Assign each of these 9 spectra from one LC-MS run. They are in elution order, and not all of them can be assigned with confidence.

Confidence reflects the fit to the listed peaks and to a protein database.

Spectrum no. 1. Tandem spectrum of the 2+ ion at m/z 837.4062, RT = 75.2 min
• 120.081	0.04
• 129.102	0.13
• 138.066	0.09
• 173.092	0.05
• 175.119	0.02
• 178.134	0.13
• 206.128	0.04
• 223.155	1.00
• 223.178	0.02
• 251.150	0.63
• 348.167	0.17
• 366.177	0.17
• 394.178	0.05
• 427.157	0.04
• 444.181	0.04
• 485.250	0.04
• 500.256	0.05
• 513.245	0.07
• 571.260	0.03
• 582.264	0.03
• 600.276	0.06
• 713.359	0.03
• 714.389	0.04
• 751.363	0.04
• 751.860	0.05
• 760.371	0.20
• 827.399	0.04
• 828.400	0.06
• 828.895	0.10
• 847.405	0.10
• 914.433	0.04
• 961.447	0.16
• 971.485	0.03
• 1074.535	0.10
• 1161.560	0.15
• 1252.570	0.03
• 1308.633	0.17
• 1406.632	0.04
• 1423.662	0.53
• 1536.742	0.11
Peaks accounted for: 173.092 -> y2+ | 500.256 -> y6+ | 760.371 -> y8+ | 847.405 -> y9+ | 961.447 -> y10+ | 1074.535 -> y11+ | 1161.560 -> y12+ | 1308.633 -> y13+ | 1423.662 -> y14+ | 1536.742 -> y15+ | 251.150 -> b2+ | 366.177 -> b3+ | 513.245 -> b4+ | 600.276 -> b5+ | 713.359 -> b6+ | 827.399 -> b7+ | 914.433 -> b8+ | 751.363 -> b14++ | 1406.632 -> y14-NH3+ | 348.167 -> b3-H2O+ | 582.264 -> b5-H2O+ | 223.155 -> a2+ | 485.250 -> a4+ | 828.400 -> prec-H2O++ | 828.895 -> prec-NH3++ | 120.081 -> F immonium | 751.860 -> b14++ M+1
Top candidate: HIDFSLNSPYGGGRPG
Reliability: 0.99
Also possible: nothing close

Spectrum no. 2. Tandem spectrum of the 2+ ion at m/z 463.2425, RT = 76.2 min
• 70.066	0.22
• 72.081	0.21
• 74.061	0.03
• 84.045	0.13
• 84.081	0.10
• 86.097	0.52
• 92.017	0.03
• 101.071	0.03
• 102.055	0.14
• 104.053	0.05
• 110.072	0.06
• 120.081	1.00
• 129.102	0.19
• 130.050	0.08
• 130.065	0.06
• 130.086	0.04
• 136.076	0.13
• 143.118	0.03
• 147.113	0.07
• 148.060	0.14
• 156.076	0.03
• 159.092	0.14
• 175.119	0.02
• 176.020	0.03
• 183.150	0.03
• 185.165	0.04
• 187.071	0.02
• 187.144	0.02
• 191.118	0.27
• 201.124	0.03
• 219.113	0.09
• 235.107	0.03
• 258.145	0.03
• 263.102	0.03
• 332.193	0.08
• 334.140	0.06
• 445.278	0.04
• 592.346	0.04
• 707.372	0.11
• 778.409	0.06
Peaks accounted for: 147.113 -> y1+ | 332.193 -> y3+ | 445.278 -> y4+ | 592.346 -> y5+ | 707.372 -> y6+ | 778.409 -> y7+ | 219.113 -> b2+ | 334.140 -> b3+ | 129.102 -> y1-H2O+ | 130.086 -> y1-NH3+ | 258.145 -> y2-NH3+ | 191.118 -> a2+ | 187.071 -> int(AD) | 235.107 -> int(DF-CO) | 263.102 -> int(DF) | 84.045 -> Q-NH3 immonium | 84.081 -> K-NH3 immonium | 86.097 -> L/I immonium | 101.071 -> Q immonium | 120.081 -> F immonium
Top candidate: FADFLGQK
Reliability: 0.99
Also possible: nothing close

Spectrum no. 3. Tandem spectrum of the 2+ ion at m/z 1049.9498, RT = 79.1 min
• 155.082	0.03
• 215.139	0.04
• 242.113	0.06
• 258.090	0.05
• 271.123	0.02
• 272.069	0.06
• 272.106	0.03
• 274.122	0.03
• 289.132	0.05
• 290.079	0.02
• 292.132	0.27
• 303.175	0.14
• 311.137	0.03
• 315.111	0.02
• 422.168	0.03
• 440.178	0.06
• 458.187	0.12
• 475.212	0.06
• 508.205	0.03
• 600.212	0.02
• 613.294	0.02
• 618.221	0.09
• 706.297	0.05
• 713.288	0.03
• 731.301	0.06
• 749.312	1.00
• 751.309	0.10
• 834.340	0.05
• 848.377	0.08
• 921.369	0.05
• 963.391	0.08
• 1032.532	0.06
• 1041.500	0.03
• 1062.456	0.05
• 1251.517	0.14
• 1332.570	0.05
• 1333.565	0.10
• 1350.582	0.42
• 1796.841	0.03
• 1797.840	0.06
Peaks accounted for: 292.132 -> y2+ | 508.205 -> y4+ | 749.312 -> y7+ | 848.377 -> y8+ | 963.391 -> y9+ | 289.132 -> b2+ | 1251.517 -> b11+ | 1350.582 -> b12+ | 274.122 -> y2-H2O+ | 731.301 -> y7-H2O+ | 271.123 -> b2-H2O+ | 272.106 -> b2-NH3+ | 1332.570 -> b12-H2O+ | 1333.565 -> b12-NH3+ | 155.082 -> int(PG) | 242.113 -> int(PSG) | 258.090 -> int(PC(cam)) | 272.069 -> int(EC(cam)-H2O) | 290.079 -> int(EC(cam)) | 458.187 -> int(PGSSE) | 618.221 -> int(PGSSEC(cam))
Top candidate: C(cam)KPC(cam)PSGTFTDVPGSSEC(cam)L
Reliability: 0.90
Also possible: nothing close

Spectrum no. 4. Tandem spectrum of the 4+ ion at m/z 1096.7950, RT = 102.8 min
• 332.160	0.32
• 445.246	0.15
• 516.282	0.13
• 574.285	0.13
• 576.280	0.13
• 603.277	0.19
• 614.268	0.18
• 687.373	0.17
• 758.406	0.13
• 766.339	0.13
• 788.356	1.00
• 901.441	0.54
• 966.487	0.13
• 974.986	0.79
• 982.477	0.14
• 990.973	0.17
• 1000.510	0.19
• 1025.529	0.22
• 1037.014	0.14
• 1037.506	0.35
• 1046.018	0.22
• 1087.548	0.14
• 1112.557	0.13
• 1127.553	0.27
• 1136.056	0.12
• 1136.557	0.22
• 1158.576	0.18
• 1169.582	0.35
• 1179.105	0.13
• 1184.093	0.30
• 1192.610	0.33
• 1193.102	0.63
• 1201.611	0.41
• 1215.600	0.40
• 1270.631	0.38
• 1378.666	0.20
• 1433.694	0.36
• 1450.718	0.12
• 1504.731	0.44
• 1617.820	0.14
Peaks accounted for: 576.280 -> y4+ | 788.356 -> y6+ | 901.441 -> y7+ | 1000.510 -> y8+ | 1158.576 -> y10+ | 1215.600 -> y11+ | 1378.666 -> y12+ | 990.973 -> y18++ | 1046.018 -> b18++ | 1201.611 -> b21++ | 614.268 -> b5-NH3+ | 1037.014 -> b18-H2O++ | 1037.506 -> b18-NH3++ | 1136.056 -> b20-H2O++ | 1136.557 -> b20-NH3++ | 1192.610 -> b21-H2O++ | 1193.102 -> b21-NH3++ | 332.160 -> int(PYA) | 603.277 -> int(PSSPYA)
Top candidate: QHVHEPGDEVLIIHTQEQPTIPSSPYAYGGTVLPDEWNK picked at isotope +2
Reliability: 0.60
Also possible: nothing close

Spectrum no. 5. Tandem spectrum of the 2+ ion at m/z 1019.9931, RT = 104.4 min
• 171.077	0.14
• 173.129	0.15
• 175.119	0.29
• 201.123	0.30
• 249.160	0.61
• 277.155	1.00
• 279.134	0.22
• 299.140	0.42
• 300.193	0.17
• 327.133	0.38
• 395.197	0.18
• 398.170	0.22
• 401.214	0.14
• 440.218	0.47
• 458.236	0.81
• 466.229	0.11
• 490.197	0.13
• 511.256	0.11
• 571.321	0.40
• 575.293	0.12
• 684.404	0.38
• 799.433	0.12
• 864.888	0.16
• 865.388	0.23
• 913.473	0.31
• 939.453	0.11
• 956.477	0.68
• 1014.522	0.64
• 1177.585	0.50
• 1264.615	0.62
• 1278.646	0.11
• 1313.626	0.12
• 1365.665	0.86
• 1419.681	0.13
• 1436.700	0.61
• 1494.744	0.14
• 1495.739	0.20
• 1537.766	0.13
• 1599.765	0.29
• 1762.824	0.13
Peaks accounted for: 175.119 -> y1+ | 401.214 -> y3+ | 458.236 -> y4+ | 571.321 -> y5+ | 684.404 -> y6+ | 799.433 -> y7+ | 913.473 -> y8+ | 1014.522 -> y9+ | 1177.585 -> y10+ | 1264.615 -> y11+ | 1365.665 -> y12+ | 1436.700 -> y13+ | 1599.765 -> y14+ | 1762.824 -> y15+ | 277.155 -> b2+ | 440.218 -> b3+ | 1419.681 -> y13-NH3+ | 249.160 -> a2+ | 299.140 -> int(YY-CO) | 327.133 -> int(YY) | 398.170 -> int(YYA) | 490.197 -> int(YYY)
Top candidate: LYYYATSYTNDILGPER
Reliability: 0.99
Also possible: nothing close

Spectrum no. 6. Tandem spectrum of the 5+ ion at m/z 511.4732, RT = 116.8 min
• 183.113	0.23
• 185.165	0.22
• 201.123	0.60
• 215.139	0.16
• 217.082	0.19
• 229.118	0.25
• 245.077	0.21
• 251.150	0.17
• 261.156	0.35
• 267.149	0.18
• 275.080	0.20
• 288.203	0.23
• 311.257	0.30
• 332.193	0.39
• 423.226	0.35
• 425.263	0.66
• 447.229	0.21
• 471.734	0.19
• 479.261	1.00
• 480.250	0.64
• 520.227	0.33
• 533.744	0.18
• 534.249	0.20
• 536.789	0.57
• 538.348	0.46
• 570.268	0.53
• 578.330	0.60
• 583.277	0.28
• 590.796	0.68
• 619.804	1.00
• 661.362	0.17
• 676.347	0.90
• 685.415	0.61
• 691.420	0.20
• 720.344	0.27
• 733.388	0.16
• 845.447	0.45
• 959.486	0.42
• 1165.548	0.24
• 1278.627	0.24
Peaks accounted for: 288.203 -> y2+ | 425.263 -> y3+ | 538.348 -> y4+ | 685.415 -> y5+ | 845.447 -> y6+ | 423.226 -> y6++ | 959.486 -> y7+ | 480.250 -> y7++ | 536.789 -> y8++ | 229.118 -> b2+ | 479.261 -> b4+ | 590.796 -> b10++ | 471.734 -> y7-NH3++ | 201.123 -> a2+ | 215.139 -> int(LT) | 217.082 -> int(TD) | 251.150 -> int(IH) | 275.080 -> int(NC(cam))
Top candidate: LDIHDKELTDISVLNC(cam)FIHLR picked at isotope +2
Reliability: 0.99
Also possible: nothing close

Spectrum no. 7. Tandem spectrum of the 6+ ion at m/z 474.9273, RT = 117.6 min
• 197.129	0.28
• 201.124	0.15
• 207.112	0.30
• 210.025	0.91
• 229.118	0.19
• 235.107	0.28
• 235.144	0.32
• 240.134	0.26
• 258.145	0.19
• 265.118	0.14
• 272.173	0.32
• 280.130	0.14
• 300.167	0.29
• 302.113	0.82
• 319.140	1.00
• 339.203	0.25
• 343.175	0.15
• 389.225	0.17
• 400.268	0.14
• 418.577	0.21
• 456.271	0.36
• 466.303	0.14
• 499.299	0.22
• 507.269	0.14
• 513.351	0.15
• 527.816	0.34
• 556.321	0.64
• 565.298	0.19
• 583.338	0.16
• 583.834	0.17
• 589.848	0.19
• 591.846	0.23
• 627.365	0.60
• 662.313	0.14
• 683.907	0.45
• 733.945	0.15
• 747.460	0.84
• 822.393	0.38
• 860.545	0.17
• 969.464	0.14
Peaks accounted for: 272.173 -> y2+ | 400.268 -> y3+ | 513.351 -> y4+ | 747.460 -> y6+ | 860.545 -> y7+ | 499.299 -> y8++ | 527.816 -> y9++ | 591.846 -> y10++ | 627.365 -> y11++ | 418.577 -> y11+++ | 683.907 -> y12++ | 456.271 -> y12+++ | 583.338 -> y10-NH3++ | 565.298 -> b5-H2O+ | 822.393 -> b8-H2O+ | 969.464 -> b9-H2O+ | 583.834 -> y10-NH3++ M+1
Top candidate: EPVKEAADFVEYVLAQGHLPHLKPR picked at isotope +1
Reliability: 0.90
Also possible: nothing close

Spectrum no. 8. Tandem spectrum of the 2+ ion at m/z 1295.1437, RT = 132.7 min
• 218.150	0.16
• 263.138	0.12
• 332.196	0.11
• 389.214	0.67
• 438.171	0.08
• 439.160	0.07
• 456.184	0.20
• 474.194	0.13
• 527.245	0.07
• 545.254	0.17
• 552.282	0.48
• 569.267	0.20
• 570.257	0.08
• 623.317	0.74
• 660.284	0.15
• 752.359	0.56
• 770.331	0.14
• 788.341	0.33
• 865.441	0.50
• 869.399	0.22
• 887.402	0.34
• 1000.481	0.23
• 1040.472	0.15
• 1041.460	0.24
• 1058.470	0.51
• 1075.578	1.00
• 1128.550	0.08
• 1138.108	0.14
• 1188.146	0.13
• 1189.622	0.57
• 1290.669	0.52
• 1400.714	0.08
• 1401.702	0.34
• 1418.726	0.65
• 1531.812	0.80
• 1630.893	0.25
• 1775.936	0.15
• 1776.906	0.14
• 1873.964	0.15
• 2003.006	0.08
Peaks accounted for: 218.150 -> y2+ | 332.196 -> y3+ | 389.214 -> y4+ | 552.282 -> y5+ | 623.317 -> y6+ | 752.359 -> y7+ | 865.441 -> y8+ | 1075.578 -> y10+ | 1189.622 -> y11+ | 1290.669 -> y12+ | 1418.726 -> y13+ | 1531.812 -> y14+ | 1630.893 -> y15+ | 1873.964 -> y17+ | 2003.006 -> y18+ | 474.194 -> b5+ | 1058.470 -> b10+ | 1400.714 -> y13-H2O+ | 1401.702 -> y13-NH3+ | 456.184 -> b5-H2O+ | 569.267 -> b6-H2O+ | 570.257 -> b6-NH3+ | 1040.472 -> b10-H2O+
Top candidate: (carb)-QTGGSLEDQVIQTNPILEAYGNAK
Reliability: 0.70
Also possible: nothing close

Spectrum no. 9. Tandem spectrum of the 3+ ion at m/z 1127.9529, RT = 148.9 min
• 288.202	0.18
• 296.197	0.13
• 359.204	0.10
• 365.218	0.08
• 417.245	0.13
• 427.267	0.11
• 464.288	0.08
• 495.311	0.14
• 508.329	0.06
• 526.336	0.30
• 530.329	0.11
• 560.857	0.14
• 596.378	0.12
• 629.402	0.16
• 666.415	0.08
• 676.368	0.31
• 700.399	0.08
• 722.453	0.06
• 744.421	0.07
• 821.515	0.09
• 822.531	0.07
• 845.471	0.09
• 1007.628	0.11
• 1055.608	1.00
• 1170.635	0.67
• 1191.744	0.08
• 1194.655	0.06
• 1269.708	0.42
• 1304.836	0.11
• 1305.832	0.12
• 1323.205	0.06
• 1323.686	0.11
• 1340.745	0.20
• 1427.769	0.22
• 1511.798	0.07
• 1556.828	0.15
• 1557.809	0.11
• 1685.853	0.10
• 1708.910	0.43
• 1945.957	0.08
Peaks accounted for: 288.202 -> y2+ | 417.245 -> y3+ | 530.329 -> y4+ | 629.402 -> y5+ | 744.421 -> y6+ | 845.471 -> y7+ | 1055.608 -> y9+ | 1170.635 -> y10+ | 1269.708 -> y11+ | 1340.745 -> y12+ | 1427.769 -> y13+ | 1556.828 -> y14+ | 1685.853 -> y15+ | 427.267 -> b4+ | 526.336 -> b5+ | 722.453 -> b7+ | 821.515 -> b8+ | 1007.628 -> b10+ | 560.857 -> b11++ | 1191.744 -> b12+ | 596.378 -> b12++ | 1304.836 -> b13+ | 508.329 -> b5-H2O+ | 495.311 -> b10-H2O++ | 296.197 -> int(VPV) | 1305.832 -> b13+ M+1
Top candidate: LANKVPVVSVIAIMGTTEESAVDPLTDVIELR picked at isotope +2
Reliability: 0.99
Also possible: nothing close

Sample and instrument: Sampled organism(s): Nematostella vectensis. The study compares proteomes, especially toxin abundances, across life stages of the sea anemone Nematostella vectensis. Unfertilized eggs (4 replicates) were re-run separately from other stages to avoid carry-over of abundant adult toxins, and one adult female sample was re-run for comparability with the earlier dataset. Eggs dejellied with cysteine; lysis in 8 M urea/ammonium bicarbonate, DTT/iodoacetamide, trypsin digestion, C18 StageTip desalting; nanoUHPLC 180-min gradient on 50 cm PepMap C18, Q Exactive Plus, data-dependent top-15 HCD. The peptides come from proteins digested with trypsin. Precursors were fragmented using HCD.